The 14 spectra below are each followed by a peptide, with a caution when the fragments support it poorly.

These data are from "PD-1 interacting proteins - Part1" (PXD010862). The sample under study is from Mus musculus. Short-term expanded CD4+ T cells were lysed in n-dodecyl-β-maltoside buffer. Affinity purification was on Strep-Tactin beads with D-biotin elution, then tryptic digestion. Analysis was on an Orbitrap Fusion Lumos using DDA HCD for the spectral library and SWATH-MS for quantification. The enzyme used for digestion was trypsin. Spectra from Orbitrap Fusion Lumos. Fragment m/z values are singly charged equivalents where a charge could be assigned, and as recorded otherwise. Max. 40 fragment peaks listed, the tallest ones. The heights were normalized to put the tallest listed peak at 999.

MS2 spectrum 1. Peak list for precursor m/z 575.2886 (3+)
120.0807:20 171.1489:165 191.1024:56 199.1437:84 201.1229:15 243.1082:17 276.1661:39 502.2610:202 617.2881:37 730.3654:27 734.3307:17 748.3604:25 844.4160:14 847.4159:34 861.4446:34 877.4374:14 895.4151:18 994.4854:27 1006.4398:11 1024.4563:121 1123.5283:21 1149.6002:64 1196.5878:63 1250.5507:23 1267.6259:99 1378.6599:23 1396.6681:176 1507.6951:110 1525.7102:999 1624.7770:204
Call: unknown

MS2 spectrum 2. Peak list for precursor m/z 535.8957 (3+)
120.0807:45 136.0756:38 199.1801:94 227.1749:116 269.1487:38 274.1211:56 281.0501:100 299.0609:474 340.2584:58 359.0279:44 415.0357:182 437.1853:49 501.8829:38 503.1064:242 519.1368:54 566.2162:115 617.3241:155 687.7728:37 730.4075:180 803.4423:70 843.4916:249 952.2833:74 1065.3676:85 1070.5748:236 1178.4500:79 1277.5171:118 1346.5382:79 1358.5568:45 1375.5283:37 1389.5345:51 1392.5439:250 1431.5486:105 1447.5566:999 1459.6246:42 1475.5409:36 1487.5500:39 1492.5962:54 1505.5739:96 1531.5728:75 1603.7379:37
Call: unidentified

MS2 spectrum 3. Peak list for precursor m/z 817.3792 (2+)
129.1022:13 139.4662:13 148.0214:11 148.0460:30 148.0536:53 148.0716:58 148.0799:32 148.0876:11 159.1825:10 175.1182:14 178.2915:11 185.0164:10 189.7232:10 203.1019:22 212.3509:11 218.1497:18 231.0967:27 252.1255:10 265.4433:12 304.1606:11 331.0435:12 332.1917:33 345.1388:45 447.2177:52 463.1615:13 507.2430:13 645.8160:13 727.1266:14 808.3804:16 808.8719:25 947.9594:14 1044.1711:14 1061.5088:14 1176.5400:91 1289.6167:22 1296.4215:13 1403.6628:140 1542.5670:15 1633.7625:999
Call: TENLDDEEKLN[Deamidated]NAK
Certainty: very likely
PTMs: deamidation on N11
Chemical formula: C66H108N18O30
Calculated mass: 1632.7479 Da
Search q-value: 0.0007
Organism: Mus musculus
Assignments: 218.1497: y2, 332.1917: y3, 447.2177: y4, 1061.5088: y9, 1176.5400: y10, 1289.6167: y11, 1403.6628: y12, 231.0967: b2, 345.1388: b3, 129.1022: y1-H2O, 203.1019: a2, 808.3804: prec-H2O²⁺, 808.8719: prec-NH3²⁺

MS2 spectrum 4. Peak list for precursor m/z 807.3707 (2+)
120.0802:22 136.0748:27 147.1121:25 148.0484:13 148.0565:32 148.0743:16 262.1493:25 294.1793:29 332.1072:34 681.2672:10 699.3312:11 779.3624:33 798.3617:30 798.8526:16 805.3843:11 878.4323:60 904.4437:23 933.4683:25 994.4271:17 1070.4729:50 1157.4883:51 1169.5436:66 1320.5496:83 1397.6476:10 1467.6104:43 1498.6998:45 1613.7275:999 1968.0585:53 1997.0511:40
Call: DTDIVDEAIYYFK with a sodium ion in place of a proton (+21.982 Da) (unlocalised)
Certainty: very likely
Organism: Mus musculus
Assignments: 147.1121: y1, 294.1793: y2, 933.4683: y7, 1070.4729: y8, 1169.5436: y9, 1397.6476: y11, 699.3312: y11²⁺, 1498.6998: y12, 332.1072: b3, 681.2672: b6, 994.4271: b9, 1157.4883: b10, 1320.5496: b11, 1467.6104: b12, 798.3617: prec-H2O²⁺, 798.8526: prec-NH3²⁺, 1613.7275: prec, 120.0802: F immonium, 136.0748: Y immonium

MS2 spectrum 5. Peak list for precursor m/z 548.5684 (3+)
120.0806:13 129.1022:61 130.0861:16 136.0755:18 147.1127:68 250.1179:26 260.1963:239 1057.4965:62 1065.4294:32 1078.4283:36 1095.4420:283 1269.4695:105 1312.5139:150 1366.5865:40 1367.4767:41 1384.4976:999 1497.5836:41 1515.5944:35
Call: NYSPYYNTIDDLK with a calcium ion in place of two protons (+37.947 Da); the site is not settled
Certainty: toss-up
Assignments: 147.1127: y1, 260.1963: y2, 1366.5865: y11, 1269.4695: b10, 1384.4976: b11, 1497.5836: b12, 129.1022: y1-H2O, 130.0861: y1-NH3, 1367.4767: b11-NH3, 250.1179: a2, 136.0755: Y immonium

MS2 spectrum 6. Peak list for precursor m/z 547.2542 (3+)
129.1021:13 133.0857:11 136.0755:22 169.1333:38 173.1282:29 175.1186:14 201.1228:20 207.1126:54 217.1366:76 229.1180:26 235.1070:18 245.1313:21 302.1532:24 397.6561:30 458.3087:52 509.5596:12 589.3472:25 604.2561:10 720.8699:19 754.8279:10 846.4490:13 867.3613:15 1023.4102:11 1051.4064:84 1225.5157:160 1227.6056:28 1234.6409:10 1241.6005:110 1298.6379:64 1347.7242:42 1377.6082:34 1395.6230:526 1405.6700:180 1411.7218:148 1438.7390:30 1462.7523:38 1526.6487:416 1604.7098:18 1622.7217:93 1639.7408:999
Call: IMGIPEDEQMGLLR plus a calcium ion in place of two protons (+37.947 Da), site not determined
Certainty: very likely
Organism: Mus musculus
Assignments: 175.1186: y1, 458.3087: y4, 589.3472: y5, 846.4490: y7, 1225.5157: y10, 1395.6230: y12, 509.5596: y13³⁺, 245.1313: b2, 302.1532: b3, 1051.4064: b9, 604.2561: y10-H2O²⁺, 1377.6082: y12-H2O, 754.8279: y13-H2O²⁺, 217.1366: a2, 1023.4102: a9, 1639.7408: prec

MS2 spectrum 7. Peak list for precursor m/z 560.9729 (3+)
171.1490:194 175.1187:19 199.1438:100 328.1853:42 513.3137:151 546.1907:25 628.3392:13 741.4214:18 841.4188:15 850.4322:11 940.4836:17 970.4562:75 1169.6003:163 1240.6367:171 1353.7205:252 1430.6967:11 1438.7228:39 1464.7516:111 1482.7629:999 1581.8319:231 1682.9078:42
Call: unidentified

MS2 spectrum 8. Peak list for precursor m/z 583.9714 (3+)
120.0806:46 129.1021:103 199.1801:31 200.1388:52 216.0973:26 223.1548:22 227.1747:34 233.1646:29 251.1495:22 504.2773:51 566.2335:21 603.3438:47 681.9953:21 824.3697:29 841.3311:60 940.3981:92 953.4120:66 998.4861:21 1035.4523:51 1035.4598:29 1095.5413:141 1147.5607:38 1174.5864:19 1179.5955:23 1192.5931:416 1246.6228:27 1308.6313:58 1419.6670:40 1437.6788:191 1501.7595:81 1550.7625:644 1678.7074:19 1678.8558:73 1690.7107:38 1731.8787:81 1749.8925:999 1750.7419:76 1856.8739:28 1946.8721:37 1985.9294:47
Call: AKIEESPGAELVVTER plus a sodium ion in place of a proton (+21.982 Da), site not determined
Certainty: toss-up
Assignments: 504.2773: y4, 603.3438: y5, 1179.5955: y11, 1308.6313: y12, 1437.6788: y13, 1550.7625: y14, 1678.8558: y15, 200.1388: b2, 1147.5607: b11, 1246.6228: b12, 1419.6670: y13-H2O, 1749.8925: prec

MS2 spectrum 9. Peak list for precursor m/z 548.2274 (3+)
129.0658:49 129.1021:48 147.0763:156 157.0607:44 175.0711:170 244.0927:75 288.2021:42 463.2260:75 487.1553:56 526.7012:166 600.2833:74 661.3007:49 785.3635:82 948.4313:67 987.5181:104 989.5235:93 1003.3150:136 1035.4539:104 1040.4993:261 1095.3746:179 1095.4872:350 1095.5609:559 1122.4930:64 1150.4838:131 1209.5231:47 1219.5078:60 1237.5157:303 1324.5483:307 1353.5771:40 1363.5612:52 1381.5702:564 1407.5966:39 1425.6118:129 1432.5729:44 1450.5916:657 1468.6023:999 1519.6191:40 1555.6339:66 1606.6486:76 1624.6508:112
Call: SSSGSSS[Formyl]SYGQHGSGSR
Certainty: toss-up
Other contenders: SSSGSS[Formyl]SSYGQHGSGSR (long shot); SSSGS[Formyl]SSSYGQHGSGSR (long shot)
The site of the modification is ambiguous.
Assignments, assuming the first: 463.2260: y5, 600.2833: y6, 785.3635: y8, 948.4313: y9, 1035.4539: y10, 1150.4838: y11, 1237.5157: y12, 1324.5483: y13, 1381.5702: y14, 1468.6023: y15, 1555.6339: y16, 175.0711: b2, 1219.5078: y12-H2O, 1363.5612: y14-H2O, 1450.5916: y15-H2O, 157.0607: b2-H2O, 244.0927: b3-H2O, 147.0763: a2

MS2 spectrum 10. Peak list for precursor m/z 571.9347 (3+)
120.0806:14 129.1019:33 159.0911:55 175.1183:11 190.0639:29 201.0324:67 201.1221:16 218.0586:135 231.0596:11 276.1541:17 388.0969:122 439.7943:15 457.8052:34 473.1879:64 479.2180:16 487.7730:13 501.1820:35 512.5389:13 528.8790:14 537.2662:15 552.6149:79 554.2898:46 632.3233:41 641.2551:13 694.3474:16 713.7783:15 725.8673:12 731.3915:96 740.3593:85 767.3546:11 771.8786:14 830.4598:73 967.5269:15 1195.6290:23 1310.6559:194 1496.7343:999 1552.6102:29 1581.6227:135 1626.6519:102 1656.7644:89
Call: GC[Carbamidomethyl]WDS[Formyl]IHVVEVQEK
Certainty: very likely
PTMs: carbamidomethylation on C2 and formylation on S5
Chemical formula: C74H112N20O25S
Calculated mass: 1712.7828 Da
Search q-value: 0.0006
Organism: Mus musculus
Assignments: 276.1541: y2, 632.3233: y5, 731.3915: y6, 830.4598: y7, 967.5269: y8, 1195.6290: y10, 1310.6559: y11, 1496.7343: y12, 1656.7644: y13, 218.0586: b2, 129.1019: y1-H2O, 740.3593: y12-NH3²⁺, 190.0639: a2, 231.0596: int(DS[Formyl]), 159.0911: W immonium

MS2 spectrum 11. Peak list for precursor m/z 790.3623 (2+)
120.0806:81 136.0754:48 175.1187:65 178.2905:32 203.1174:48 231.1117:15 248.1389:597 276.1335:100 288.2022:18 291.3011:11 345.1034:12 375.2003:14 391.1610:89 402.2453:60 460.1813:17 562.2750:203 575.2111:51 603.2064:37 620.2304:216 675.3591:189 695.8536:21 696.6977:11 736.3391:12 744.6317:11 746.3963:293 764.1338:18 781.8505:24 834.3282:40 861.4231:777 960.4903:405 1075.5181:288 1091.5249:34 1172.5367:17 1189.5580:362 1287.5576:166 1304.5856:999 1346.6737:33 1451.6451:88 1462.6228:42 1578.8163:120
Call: [Carbamidomethyl]-AFDNDVDALC[Carbamidomethyl]NLR
Certainty: likely
Assignments: 175.1187: y1, 288.2022: y2, 402.2453: y3, 562.2750: y4, 675.3591: y5, 746.3963: y6, 861.4231: y7, 960.4903: y8, 1075.5181: y9, 1189.5580: y10, 1304.5856: y11, 1451.6451: y12, 276.1335: b2, 391.1610: b3, 620.2304: b5, 834.3282: b7, 1172.5367: y10-NH3, 1287.5576: y11-NH3, 603.2064: b5-NH3, 248.1389: a2, 781.8505: prec-NH3²⁺, 345.1034: int(DND), 460.1813: int(DALC[Carbamidomethyl]), 120.0806: F immonium

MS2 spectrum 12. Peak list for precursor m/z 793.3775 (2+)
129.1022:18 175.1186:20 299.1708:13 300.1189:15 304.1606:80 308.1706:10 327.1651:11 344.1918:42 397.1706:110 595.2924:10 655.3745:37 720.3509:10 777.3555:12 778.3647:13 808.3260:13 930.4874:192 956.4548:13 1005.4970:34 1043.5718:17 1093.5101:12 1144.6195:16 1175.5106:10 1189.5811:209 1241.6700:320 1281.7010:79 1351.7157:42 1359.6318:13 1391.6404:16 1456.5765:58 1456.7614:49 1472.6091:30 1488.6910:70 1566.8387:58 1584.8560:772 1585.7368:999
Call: PPSDPSPLEAEYQR
Certainty: very likely
PTMs: none
Chemical formula: C69H104N18O25
Calculated mass: 1584.7420 Da
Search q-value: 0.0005
Organism: Mus musculus
Assignments: 175.1186: y1, 1005.4970: y8, 1189.5811: y10, 1391.6404: y12, 1488.6910: y13, 397.1706: b4, 777.3555: y6-H2O, 1585.7368: prec

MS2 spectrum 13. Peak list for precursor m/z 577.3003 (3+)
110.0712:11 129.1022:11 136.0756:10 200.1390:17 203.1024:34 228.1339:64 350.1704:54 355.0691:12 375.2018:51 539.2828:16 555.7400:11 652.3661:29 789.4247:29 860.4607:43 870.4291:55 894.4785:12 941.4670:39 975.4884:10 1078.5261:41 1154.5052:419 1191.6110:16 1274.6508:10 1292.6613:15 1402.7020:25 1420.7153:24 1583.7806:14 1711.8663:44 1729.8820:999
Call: [Carbamidomethyl]-RLLEGEDAHLTQYK
Certainty: toss-up
Other contenders: RLLEGE[Carbamidomethyl]DAHLTQYK (long shot); RLLE[Carbamidomethyl]GEDAHLTQYK (long shot)
The site of the modification is ambiguous.
Assignments, assuming the first: 539.2828: y4, 652.3661: y5, 789.4247: y6, 860.4607: y7, 975.4884: y8, 870.4291: b7, 941.4670: b8, 1078.5261: b9, 1191.6110: b10, 1292.6613: b11, 1420.7153: b12, 1583.7806: b13, 129.1022: y1-H2O, 1274.6508: b11-H2O, 1402.7020: b12-H2O, 1729.8820: prec, 110.0712: H immonium, 136.0756: Y immonium

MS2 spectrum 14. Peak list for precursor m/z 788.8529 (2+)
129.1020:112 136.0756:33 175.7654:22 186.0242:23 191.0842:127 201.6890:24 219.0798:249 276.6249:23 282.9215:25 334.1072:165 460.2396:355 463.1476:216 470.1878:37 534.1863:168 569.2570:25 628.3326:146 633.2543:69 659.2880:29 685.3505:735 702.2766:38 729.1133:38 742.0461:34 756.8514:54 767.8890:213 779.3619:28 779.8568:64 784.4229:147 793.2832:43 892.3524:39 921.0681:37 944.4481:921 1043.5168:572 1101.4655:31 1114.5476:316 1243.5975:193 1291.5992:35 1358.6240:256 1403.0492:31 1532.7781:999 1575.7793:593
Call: M[Oxidation]ADEAVC[Carbamidomethyl]VGPAPTS[Formyl]K
Certainty: toss-up
Other contenders: M[Oxidation]ADEAVC[Carbamidomethyl]VGPAPT[Formyl]SK (toss-up)
The site of the modification is ambiguous.
Organism: Mus musculus
Assignments, assuming the first: 460.2396: y4, 628.3326: y6, 685.3505: y7, 784.4229: y8, 944.4481: y9, 1043.5168: y10, 1114.5476: y11, 1243.5975: y12, 1358.6240: y13, 219.0798: b2, 334.1072: b3, 463.1476: b4, 534.1863: b5, 633.2543: b6, 793.2832: b7, 892.3524: b8, 129.1020: y1-H2O, 470.1878: b5-CH4SO, 569.2570: b6-CH4SO, 191.0842: a2, 756.8514: prec-CH4SO²⁺